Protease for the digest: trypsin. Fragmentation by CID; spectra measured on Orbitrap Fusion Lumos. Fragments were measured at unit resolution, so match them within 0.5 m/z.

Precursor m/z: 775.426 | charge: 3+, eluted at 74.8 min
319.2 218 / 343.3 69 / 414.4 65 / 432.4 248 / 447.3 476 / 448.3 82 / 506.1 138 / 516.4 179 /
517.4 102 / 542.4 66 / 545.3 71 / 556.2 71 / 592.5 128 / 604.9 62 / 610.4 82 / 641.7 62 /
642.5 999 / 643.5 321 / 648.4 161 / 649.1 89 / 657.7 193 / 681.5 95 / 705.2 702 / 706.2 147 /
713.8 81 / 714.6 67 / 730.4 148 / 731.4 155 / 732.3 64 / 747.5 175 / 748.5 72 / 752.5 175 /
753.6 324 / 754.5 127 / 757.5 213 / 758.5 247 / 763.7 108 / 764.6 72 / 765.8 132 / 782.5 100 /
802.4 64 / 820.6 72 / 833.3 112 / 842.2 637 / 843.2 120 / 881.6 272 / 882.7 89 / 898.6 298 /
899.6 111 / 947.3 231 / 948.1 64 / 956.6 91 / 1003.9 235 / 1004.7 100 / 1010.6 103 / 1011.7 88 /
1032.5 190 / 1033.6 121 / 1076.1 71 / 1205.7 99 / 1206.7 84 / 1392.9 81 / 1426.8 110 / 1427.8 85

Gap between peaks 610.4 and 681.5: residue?
The difference is 71.1, which corresponds to alanine (A), residue mass 71.0.

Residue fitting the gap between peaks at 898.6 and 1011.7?
The gap is 113.1, which matches leucine or isoleucine (L/I), residue mass 113.1.

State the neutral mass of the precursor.
2323.256 Da, the result of (m/z minus 1.00728) times 3.

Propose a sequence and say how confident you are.
[+229.1629]-PSPVATVETDSLQQPILGSR
Conf.: 99%

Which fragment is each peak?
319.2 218 [y3] / 343.3 69 [?] / 414.4 65 [?] / 432.4 248 [y4] / 447.3 476 [?] / 448.3 82 [?] / 506.1 138 [?] / 516.4 179 [?] /
517.4 102 [?] / 542.4 66 [?] / 545.3 71 [y5] / 556.2 71 [?] / 592.5 128 [b4-H2O] / 604.9 62 [b10-H2O²⁺] / 610.4 82 [b4] / 641.7 62 [?] /
642.5 999 [y6] / 643.5 321 [y6 iso1] / 648.4 161 [b11-H2O²⁺] / 649.1 89 [?] / 657.7 193 [?] / 681.5 95 [b5] / 705.2 702 [b12-H2O²⁺] / 706.2 147 [?] /
713.8 81 [?] / 714.6 67 [?] / 730.4 148 [?] / 731.4 155 [?] / 732.3 64 [?] / 747.5 175 [?] / 748.5 72 [?] / 752.5 175 [y7-H2O] /
753.6 324 [y7-NH3] / 754.5 127 [y7-NH3 iso1] / 757.5 213 [?] / 758.5 247 [?] / 763.7 108 [?] / 764.6 72 [?] / 765.8 132 [?] / 782.5 100 [b6] /
802.4 64 [?] / 820.6 72 [?] / 833.3 112 [b14-H2O²⁺] / 842.2 637 [b14²⁺] / 843.2 120 [?] / 881.6 272 [b7 or y8-NH3] / 882.7 89 [?] / 898.6 298 [y8] /
899.6 111 [y8 iso1] / 947.3 231 [b16²⁺ or y18-H2O²⁺] / 948.1 64 [?] / 956.6 91 [?] / 1003.9 235 [b17²⁺] / 1004.7 100 [?] / 1010.6 103 [b8] / 1011.7 88 [y9] /
1032.5 190 [?] / 1033.6 121 [?] / 1076.1 71 [?] / 1205.7 99 [?] / 1206.7 84 [?] / 1392.9 81 [?] / 1426.8 110 [b12] / 1427.8 85 [b12 iso1]

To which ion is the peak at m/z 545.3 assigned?
The peak at m/z 545.3 is the ion y5, which here means the last 5 residues (ILGSR), charge 1+.

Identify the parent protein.
Photosystem I assembly protein Ycf4 (ycf4, Q31QI3), residues 2 to 21 (not unique: other genes encoding it, 1).

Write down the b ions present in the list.
b4, b5, b6, b8, b12, b14 and b17.

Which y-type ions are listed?
y3, y4, y5, y6, y8 and y9.